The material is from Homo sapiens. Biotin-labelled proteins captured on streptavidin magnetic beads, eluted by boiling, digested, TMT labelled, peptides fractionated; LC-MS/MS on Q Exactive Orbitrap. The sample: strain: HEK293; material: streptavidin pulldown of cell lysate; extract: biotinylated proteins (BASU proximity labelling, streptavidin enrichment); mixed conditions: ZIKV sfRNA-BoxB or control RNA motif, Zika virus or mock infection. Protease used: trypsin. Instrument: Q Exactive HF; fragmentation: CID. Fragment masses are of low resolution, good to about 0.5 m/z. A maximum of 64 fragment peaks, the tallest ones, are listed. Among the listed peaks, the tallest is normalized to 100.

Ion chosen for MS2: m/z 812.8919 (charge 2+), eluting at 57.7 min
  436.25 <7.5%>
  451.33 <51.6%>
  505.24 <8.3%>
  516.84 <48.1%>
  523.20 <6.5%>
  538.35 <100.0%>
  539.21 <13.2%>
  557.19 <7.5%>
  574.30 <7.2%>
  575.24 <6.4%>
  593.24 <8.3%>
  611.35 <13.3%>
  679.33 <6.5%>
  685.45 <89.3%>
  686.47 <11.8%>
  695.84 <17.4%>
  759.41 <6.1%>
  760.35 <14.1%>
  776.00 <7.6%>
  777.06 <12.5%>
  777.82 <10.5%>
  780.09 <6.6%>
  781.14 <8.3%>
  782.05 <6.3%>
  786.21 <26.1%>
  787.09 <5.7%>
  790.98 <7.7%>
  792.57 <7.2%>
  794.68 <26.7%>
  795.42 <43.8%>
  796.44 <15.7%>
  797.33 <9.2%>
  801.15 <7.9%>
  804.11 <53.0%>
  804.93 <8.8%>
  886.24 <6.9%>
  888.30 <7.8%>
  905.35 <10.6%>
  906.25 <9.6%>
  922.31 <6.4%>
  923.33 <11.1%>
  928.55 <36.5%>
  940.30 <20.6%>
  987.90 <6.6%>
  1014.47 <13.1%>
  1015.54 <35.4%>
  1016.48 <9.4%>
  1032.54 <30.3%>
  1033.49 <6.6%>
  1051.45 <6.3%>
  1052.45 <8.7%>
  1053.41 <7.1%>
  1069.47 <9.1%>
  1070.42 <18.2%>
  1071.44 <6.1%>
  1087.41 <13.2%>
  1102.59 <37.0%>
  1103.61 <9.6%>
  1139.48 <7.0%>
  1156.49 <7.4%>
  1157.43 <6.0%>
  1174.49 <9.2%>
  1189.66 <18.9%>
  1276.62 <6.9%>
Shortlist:
1) FSNSSSSNEFSK(tmtpro), 99%
Modifications: a TMTpro tag on K12
Elemental formula: C63[13C]7H106N16[15N]2O26
Monoisotopic mass: 1623.7701 Da
Share of listed intensity explained: 59%
Backbone bonds with an ion: 9 of 11
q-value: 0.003
From protein: Filaggrin-2 (FLG2, Q5D862)
Position in protein: 404-415
Peak assignments:
  436.25 <7.5%> (b4)
  451.33 <51.6%> (y1)
  505.24 <8.3%> (b5-18)
  516.84 <48.1%> (n/a)
  523.20 <6.5%> (b5)
  538.35 <100.0%> (y2)
  539.21 <13.2%> (y2+i)
  557.19 <7.5%> (n/a)
  574.30 <7.2%> (n/a)
  575.24 <6.4%> (n/a)
  593.24 <8.3%> (b6-17)
  611.35 <13.3%> (n/a)
  679.33 <6.5%> (b7-18)
  685.45 <89.3%> (y3)
  686.47 <11.8%> (y3+i)
  695.84 <17.4%> (y10(2+))
  759.41 <6.1%> (n/a)
  760.35 <14.1%> (n/a)
  776.00 <7.6%> (n/a)
  777.06 <12.5%> (n/a)
  777.82 <10.5%> (n/a)
  780.09 <6.6%> (n/a)
  781.14 <8.3%> (n/a)
  782.05 <6.3%> (n/a)
  786.21 <26.1%> (n/a)
  787.09 <5.7%> (n/a)
  790.98 <7.7%> (n/a)
  792.57 <7.2%> (n/a)
  794.68 <26.7%> (n/a)
  795.42 <43.8%> (n/a)
  796.44 <15.7%> (n/a)
  797.33 <9.2%> (n/a)
  801.15 <7.9%> (n/a)
  804.11 <53.0%> (p-18(2+))
  804.93 <8.8%> (n/a)
  886.24 <6.9%> (n/a)
  888.30 <7.8%> (n/a)
  905.35 <10.6%> (n/a)
  906.25 <9.6%> (n/a)
  922.31 <6.4%> (b9-18)
  923.33 <11.1%> (b9-17)
  928.55 <36.5%> (y5)
  940.30 <20.6%> (b9)
  987.90 <6.6%> (n/a)
  1014.47 <13.1%> (n/a)
  1015.54 <35.4%> (y6)
  1016.48 <9.4%> (y6+i)
  1032.54 <30.3%> (n/a)
  1033.49 <6.6%> (n/a)
  1051.45 <6.3%> (n/a)
  1052.45 <8.7%> (n/a)
  1053.41 <7.1%> (n/a)
  1069.47 <9.1%> (b10-18)
  1070.42 <18.2%> (b10-17)
  1071.44 <6.1%> (b10-17+i)
  1087.41 <13.2%> (b10)
  1102.59 <37.0%> (y7)
  1103.61 <9.6%> (y7+i)
  1139.48 <7.0%> (n/a)
  1156.49 <7.4%> (b11-18)
  1157.43 <6.0%> (n/a)
  1174.49 <9.2%> (b11)
  1189.66 <18.9%> (y8)
  1276.62 <6.9%> (y9)